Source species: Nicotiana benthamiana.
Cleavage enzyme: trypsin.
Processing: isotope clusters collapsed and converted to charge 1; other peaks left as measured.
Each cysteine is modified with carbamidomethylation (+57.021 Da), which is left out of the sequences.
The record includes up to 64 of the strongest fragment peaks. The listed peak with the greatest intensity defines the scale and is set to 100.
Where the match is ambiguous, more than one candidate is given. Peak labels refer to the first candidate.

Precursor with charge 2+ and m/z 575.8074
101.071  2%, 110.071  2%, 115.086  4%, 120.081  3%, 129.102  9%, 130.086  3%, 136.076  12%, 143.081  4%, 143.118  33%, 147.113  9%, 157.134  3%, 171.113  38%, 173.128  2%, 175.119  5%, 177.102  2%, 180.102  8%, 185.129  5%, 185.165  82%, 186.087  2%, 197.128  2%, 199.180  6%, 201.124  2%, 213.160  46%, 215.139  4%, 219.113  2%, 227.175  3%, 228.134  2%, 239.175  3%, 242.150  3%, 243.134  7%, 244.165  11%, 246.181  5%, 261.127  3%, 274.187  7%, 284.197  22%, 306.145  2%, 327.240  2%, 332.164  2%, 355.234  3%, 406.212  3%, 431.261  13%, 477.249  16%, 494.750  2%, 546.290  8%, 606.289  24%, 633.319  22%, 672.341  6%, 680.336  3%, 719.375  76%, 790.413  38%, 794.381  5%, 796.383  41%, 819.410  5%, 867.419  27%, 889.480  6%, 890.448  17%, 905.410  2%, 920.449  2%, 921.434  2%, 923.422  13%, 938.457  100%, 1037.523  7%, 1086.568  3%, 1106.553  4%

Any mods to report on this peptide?
The answer is no.

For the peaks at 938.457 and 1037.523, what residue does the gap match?
The gap amounts to 99.066; the matching residue is valine (V) at residue mass 99.068.

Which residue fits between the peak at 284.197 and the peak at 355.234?
Spacing 71.037 -> alanine (A), residue mass 71.037.

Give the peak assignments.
[(147.113, "y1 +K"), (246.181, "y2 +V"), (431.261, "y4 +GQ"), (546.290, "y5 +D"), (633.319, "y6 +S"), (796.383, "y7 +Y"), (867.419, "y8 +A"), (938.457, "y9 +A"), (1037.523, "y10 +V"), (213.160, "b2 +LV"), (284.197, "b3 +A"), (355.234, "b4 +A"), (129.102, "y1-H2O"), (130.086, "y1-NH3"), (920.449, "y9-H2O"), (921.434, "y9-NH3"), (185.165, "a2"), (327.240, "a4"), (115.086, "int(AA-CO)"), (143.081, "int(AA)"), (143.118, "int(VA-CO)"), (171.113, "int(VA)"), (186.087, "int(GQ)"), (228.134, "int(QV)"), (242.150, "int(VAA)"), (306.145, "int(AAY)"), (101.071, "imm Q"), (136.076, "imm Y")]

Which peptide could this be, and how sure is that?
LVAAYSDGQVK
Confidence in the match: 99%

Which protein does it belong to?
Nucleoporin seh1 (LOC104233818, A0A1U7X095, Nicotiana sylvestris), residues 124 to 134 (shared; other genes: 3).

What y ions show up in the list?
y1, y2, y4, y5, y6, y7, y8, y9 and y10.